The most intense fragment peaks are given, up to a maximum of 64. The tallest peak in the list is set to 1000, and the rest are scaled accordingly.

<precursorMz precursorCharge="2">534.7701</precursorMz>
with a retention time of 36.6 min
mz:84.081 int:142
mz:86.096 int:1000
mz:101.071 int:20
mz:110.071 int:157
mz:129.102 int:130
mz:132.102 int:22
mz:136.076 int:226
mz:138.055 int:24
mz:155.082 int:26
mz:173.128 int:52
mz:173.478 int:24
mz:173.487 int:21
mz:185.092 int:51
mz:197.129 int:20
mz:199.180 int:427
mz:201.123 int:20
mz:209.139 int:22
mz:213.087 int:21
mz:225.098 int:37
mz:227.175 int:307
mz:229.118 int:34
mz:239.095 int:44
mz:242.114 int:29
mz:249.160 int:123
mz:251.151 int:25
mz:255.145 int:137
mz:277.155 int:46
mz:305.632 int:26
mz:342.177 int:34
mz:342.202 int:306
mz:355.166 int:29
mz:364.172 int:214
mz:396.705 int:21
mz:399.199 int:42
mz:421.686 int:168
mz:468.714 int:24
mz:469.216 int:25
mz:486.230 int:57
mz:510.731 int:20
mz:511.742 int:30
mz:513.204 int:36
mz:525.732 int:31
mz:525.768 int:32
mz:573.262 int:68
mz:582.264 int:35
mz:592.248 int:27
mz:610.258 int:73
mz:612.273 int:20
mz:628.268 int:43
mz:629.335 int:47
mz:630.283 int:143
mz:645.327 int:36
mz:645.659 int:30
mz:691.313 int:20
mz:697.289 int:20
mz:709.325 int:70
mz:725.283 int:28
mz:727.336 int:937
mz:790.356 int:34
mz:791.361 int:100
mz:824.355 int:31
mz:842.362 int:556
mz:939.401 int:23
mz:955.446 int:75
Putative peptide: ILDPGSSGSHV (prob. 0.99)
Explained intensity: 75%
Bonds covered: 9 of 10
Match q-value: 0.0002
Organism: Homo sapiens
Measured neutral mass: 1067.526 Da
Peak identities: 86.096 is imm L/I | 727.336 is y8 | 842.362 is y9 | 199.180 is a2 | 227.175 is b2 | 342.202 is b3 | 364.172 is y8(2+) | 421.686 is y9(2+) | 110.071 is imm H | 630.283 is y7 | 255.145 is y2 | 955.446 is y10 | 709.325 is y8-H2O | 573.262 is y6 | 486.230 is y5 | 185.092 is DP-CO internal | 399.199 is y4 | 225.098 is SH internal | 342.177 is y3 | 229.118 is LD internal | 525.768 is precursor-H2O(2+) | 824.355 is y9-H2O | 242.114 is PGS internal | 355.166 is y8-H2O(2+) | 155.082 is PG internal | 213.087 is DP internal | 612.273 is y7-H2O | 201.123 is LD-CO internal

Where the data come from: The sample analysed here came from Homo sapiens. Was there a digestion step? No, the peptides were measured without protease treatment. Fragmentation was carried out by HCD, with Orbitrap Fusion as the instrument.